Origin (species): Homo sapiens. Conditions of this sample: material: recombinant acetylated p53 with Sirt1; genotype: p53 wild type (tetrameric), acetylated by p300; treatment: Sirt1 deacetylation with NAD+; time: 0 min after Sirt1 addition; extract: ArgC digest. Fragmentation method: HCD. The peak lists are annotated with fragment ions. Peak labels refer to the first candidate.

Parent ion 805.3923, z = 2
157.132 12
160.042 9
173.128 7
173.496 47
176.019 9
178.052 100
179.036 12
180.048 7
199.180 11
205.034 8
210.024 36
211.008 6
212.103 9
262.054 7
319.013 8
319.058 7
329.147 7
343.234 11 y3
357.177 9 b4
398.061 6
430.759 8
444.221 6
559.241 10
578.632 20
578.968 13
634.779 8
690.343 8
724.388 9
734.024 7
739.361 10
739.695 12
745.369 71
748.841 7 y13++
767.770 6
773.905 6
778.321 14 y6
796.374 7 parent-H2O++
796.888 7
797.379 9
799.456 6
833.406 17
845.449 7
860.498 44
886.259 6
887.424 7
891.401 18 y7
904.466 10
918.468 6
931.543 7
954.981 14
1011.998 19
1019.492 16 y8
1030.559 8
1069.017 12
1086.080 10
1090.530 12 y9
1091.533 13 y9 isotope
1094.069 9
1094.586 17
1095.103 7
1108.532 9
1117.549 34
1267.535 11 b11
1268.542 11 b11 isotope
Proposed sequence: LGGEYAKLC(+57.02)C(+57.02)N(+0.98)PVK
Confidence in the match: moderate
Alternative assignments: n/a